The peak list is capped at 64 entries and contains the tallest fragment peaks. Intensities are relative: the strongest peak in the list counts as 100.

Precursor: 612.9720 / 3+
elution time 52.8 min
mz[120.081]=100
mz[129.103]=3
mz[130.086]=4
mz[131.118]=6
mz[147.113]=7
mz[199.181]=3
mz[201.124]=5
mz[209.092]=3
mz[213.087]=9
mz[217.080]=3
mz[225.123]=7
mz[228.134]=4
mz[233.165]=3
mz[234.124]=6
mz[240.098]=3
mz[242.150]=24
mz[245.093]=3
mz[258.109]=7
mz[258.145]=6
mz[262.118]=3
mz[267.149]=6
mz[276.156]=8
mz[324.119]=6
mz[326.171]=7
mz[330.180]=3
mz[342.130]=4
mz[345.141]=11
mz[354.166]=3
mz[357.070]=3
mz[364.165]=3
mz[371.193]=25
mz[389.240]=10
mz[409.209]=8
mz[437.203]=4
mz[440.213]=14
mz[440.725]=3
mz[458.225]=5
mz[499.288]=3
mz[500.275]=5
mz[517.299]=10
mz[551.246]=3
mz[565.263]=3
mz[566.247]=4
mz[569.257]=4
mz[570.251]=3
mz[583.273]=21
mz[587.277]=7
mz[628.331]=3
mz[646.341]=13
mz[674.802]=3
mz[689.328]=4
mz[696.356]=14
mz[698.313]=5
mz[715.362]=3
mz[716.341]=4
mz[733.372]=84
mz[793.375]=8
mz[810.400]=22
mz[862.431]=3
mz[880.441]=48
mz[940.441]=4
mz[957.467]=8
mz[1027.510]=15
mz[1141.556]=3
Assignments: y1 147.113; y2 276.156; y3 389.240; y4 517.299; y5 646.341; y6 733.372; y7 880.441; y7^2+ 440.725; y8 1027.510; y9 1141.556; b2 242.150; b3 371.193; b5 583.273; b6 696.356; b7 810.400; b8 957.467; y1-H2O 129.103; y1-NH3 130.086; y2-H2O 258.145; y4-H2O 499.288; y4-NH3 500.275; y5-H2O 628.331; y6-H2O 715.362; y6-NH3 716.341; y7-H2O 862.431; b2-NH3 225.123; b3-NH3 354.166; b5-H2O 565.263; b5-NH3 566.247; b7-NH3 793.375; b8-NH3 940.441; PD internal 213.087; SE internal 217.080; IN internal 228.134; NF-CO internal 234.124; QE-H2O internal 240.098; QE internal 258.109; NF internal 262.118; EPD-H2O internal 324.119; PDI internal 326.171; EPD internal 342.130; SEQ internal 345.141; PDIN internal 440.213; SEQL internal 458.225; imm F 120.081
Possible sequences:
- LQEPDINFFSEQLEK (0.99)
Precursor mass error: +0.0 ppm
Explained intensity: 88%
Cleavages seen: 12 of 14
Protein: Dynein axonemal heavy chain 6 (DNAH6, Q9C0G6)
Residues: 638-652
Measured neutral mass: 1835.894 Da
Stretches of unproven order: L1-Q2, P4-D5

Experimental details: Sample source (organism): Homo sapiens. The sample was digested using trypsin. The technique used to fragment the peptides was HCD.